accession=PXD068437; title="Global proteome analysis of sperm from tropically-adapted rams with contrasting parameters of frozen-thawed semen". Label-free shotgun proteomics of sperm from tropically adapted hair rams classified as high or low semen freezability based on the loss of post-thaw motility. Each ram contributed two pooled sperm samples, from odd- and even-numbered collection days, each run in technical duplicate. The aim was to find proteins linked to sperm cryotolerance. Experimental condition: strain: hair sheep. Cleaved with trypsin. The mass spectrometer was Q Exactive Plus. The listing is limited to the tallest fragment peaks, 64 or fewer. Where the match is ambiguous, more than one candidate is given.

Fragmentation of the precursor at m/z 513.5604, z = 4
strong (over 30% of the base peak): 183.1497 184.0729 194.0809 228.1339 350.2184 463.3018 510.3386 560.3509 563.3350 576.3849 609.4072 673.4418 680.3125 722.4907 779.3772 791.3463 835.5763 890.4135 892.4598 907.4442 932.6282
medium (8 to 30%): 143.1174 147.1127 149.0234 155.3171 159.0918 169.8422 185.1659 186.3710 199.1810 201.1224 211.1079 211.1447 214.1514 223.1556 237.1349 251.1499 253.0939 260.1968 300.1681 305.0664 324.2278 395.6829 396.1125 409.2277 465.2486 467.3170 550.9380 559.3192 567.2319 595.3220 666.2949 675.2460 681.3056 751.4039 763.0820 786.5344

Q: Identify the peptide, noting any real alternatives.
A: VQLWQHDVIPILVHLLK
Reliability: 99%

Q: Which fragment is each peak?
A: {"y(1)": 147.1127, "imm W": 159.0918, "b(2)-NH3": 211.1079, "b(2)": 228.1339, "y(2)": 260.1968, "int. IPI": 324.2278, "int. LVH": 350.2184, "int. ILVH": 463.3018, "int. HDVI": 465.2486, "y(4)": 510.3386, "int. PILVH": 560.3509, "int. WQHD": 567.2319, "y(5)": 609.4072, "int. PILVHL": 673.4418, "y(6)": 722.4907, "y(7)": 835.5763, "b(7)-NH3": 890.4135, "b(7)": 907.4442, "y(8)": 932.6282}